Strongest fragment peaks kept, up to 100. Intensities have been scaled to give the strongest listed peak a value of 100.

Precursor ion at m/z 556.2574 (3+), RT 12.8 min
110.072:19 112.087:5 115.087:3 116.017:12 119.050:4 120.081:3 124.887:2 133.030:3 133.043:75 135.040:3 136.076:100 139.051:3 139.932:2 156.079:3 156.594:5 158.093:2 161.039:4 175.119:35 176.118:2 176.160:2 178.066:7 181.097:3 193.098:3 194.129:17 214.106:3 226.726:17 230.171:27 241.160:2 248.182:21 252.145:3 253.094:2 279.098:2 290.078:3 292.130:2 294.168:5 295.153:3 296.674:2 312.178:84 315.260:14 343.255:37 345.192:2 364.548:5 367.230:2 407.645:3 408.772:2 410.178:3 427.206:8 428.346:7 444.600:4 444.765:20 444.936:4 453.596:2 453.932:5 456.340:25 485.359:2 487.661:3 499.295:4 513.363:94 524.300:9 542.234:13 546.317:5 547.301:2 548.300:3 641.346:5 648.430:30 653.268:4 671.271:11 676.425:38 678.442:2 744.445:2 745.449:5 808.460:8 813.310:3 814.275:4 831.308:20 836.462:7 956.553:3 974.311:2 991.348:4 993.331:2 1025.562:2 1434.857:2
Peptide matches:
1. (tmt)-LIGYC(cam)C(cam)EDDHR [90%]
Modifications: a TMT 6/10/11-plex tag on the N-terminus, carbamidomethylation on C5 and carbamidomethylation on C6 | Formula: C66[13C]4H108N19[15N]O23S2 | Calculated mass: 1665.7442 Da | Precursor mass error: +3.7 ppm | Explained intensity: 76% | Observed mass: 1665.750 Da | Order not fixed by the main ion series: none
Assigned peaks: 110.072 = Imm-H, 112.087 = Imm-R-NH3, 133.043 = Imm-C(cam), 136.076 = Imm-Y, 156.594 = y2++, 158.093 = y1-NH3, 175.119 = y1, 214.106 = y3++, 230.171 = cleaved tag, 253.094 = internal-DH, 290.078 = internal-C(cam)E, 294.168 = y2-H2O, 295.153 = y2-NH3, 312.178 = y2, 315.260 = a1, 343.255 = b1, 407.645 = y6-NH3++, 410.178 = y3-NH3, 427.206 = y3, 428.346 = a2, 456.340 = b2, 487.661 = y7-NH3++, 513.363 = b3, 542.234 = y4, 648.430 = a4, 653.268 = y5-H2O, 671.271 = y5, 676.425 = b4, 808.460 = a5, 814.275 = y6-NH3, 831.308 = y6, 836.462 = b5, 974.311 = y7-NH3, 991.348 = y7

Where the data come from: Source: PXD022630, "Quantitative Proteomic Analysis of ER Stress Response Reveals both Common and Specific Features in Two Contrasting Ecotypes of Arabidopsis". The biological material was derived from Arabidopsis thaliana. Experimental condition: material: whole seedlings. Protein digestion was performed with trypsin. The instrument was Q Exactive, and the fragmentation method was HCD.